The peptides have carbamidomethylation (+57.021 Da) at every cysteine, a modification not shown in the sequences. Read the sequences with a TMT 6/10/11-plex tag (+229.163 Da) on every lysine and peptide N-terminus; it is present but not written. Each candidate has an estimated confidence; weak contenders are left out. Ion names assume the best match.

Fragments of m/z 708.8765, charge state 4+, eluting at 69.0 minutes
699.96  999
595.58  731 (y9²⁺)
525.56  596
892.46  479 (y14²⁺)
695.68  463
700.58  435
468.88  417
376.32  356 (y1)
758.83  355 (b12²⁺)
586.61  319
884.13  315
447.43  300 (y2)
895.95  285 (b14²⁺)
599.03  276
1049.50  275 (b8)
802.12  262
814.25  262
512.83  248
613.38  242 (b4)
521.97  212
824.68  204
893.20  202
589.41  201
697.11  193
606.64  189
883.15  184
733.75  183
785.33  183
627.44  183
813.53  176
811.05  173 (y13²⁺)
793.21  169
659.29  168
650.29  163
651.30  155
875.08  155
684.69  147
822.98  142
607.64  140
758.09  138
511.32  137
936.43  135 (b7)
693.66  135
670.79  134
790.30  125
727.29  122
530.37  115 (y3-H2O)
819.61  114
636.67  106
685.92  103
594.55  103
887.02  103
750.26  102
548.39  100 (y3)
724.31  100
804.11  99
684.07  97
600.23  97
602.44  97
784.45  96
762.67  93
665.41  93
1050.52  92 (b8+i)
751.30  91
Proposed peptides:
1. TPQGPPEIYSDTQFPSLQS[Dehydrated]TAK (very weak)
2. TPQGPPEIYSDTQFPSLQST[Dehydrated]AK (very weak)
3. TPQGPPEIYSDTQFPS[Dehydrated]LQSTAK (very weak)
Positional isomers that this scan does not fully resolve.

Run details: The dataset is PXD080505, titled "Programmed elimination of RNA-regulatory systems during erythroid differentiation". Organisms in this study: Homo sapiens and Mus musculus. Conditions of this sample: material: sorted blood reticulocytes; method: TMT multiplexed, SPS-MS3 with FAIMS; fraction: BPRP fraction 05. Enzymatic digestion was performed using trypsin. Peptide fragmentation: CID. MS2 resolution: low (0.5 m/z tolerance).